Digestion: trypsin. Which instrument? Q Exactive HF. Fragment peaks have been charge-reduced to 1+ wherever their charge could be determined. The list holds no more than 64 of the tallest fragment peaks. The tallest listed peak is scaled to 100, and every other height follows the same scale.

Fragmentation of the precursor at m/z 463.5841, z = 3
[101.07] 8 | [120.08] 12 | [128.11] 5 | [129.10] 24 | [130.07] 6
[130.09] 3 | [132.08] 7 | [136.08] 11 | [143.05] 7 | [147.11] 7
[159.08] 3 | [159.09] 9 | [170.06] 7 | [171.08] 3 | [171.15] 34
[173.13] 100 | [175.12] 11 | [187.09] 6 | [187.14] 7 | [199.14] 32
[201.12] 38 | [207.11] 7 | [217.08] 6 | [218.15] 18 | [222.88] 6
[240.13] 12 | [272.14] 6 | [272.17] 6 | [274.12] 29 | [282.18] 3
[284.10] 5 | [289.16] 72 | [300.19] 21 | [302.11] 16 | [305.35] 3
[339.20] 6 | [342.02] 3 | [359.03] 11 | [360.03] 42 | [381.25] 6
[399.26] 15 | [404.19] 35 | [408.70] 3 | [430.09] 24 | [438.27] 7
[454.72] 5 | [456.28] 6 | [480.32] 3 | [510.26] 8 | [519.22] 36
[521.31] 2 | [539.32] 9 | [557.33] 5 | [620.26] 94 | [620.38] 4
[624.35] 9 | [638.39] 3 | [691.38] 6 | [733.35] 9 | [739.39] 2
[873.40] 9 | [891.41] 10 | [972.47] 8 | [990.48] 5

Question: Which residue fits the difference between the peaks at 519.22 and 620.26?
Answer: They sit 101.04 apart, and that matches threonine (T) (residue mass 101.05).

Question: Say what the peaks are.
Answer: 175.12 is y1 +R, 289.16 is y2 +N, 404.19 is y3 +D, 519.22 is y4 +D, 620.26 is y5 +T, 733.35 is y6 +I, 891.41 is y8 +GT, 990.48 is y9 +V, 201.12 is b2 +TV, 300.19 is b3 +V, 399.26 is b4 +V, 272.14 is y2-17, 408.70 is y7-18(2+), 873.40 is y8-18, 972.47 is y9-18, 282.18 is b3-18, 381.25 is b4-18, 480.32 is b5-18, 638.39 is b7-18, 173.13 is a2, 159.08 is internal-GT, 171.15 is internal-VV-28, 199.14 is internal-VV, 217.08 is internal-TD

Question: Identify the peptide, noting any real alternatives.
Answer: {"TVVVVGTITDDNR": 0.99}

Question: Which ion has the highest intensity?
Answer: Peak at m/z 173.13, assigned a2: the first 2 residues (TV), charge 1+, minus CO.

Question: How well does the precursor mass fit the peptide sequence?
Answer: Calculation gives m/z 463.5842, hence an error of -0.2 ppm.

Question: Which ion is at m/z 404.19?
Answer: At m/z 404.19 the ion is y3, which denotes the last 3 residues (DNR), charge 1+.

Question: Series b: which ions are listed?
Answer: b2, b3 and b4.